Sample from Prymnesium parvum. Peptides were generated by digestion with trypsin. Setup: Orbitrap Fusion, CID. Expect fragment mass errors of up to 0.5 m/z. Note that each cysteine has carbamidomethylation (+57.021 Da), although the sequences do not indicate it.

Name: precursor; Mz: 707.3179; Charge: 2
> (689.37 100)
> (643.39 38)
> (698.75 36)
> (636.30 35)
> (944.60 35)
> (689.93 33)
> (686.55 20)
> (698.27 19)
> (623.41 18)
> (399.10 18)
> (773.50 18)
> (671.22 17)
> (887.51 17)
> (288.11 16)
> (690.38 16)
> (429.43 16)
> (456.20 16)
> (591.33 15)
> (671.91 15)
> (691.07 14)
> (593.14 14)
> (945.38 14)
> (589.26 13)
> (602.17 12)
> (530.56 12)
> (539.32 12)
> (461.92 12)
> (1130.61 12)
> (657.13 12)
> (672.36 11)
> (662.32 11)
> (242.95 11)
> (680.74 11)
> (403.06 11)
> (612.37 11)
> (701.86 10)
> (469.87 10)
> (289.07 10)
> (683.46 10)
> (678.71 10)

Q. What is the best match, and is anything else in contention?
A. APDDAGGGGGGGGAELR, 0.99

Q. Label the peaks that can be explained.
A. y2 (288.11), b4 (399.10), y6 (602.17), y15++ or b8-H2O (623.41), y16++ (671.91), precursor-H2O++ (698.75), y9 (773.50), y11 (887.51), y12 (944.60), y14 (1130.61)

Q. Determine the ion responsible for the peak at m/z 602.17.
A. The peak at m/z 602.17 is assigned to y6, which represents the last 6 residues (GGAELR), charge 1+.

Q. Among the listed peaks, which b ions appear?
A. b4.

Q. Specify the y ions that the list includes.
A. y2, y6, y9, y11, y12, y14 and y16.

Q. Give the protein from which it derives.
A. SUN domain-containing protein (AB1Y20_017650, A0AB34JNA6), residues 205 to 221.